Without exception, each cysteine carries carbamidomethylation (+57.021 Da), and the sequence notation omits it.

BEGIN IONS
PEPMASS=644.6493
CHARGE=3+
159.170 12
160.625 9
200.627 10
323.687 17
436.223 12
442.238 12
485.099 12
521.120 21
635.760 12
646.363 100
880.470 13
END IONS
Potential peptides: {"ATQELCSVYYAPINFR": "about even"}
Neutral mass: 1930.926 Da
Fragment annotation:
323.687	y5 2+
436.223	y3
646.363	y5
880.470	y7

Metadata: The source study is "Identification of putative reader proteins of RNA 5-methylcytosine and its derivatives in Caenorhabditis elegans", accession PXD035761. Source species: Caenorhabditis elegans. Whole-worm lysate pulldown with biotinylated modified RNA baits; TCEP reduction, iodoacetamide alkylation, Lys-C/trypsin digestion, C18 desalting; nano RP-LC (50 cm EASY-Spray C18, 4 h gradient) on Q Exactive, DDA top-15 HCD; MaxQuant, iBAQ. Sample conditions: material: whole worm lysate, RNA bait pulldown; time: gravid adult; medium: NGM plates with E. coli HB101. Peptides were produced with trypsin as the protease. Run on Q Exactive. Where isotope peaks gave a fragment's charge, it was converted to its singly charged m/z.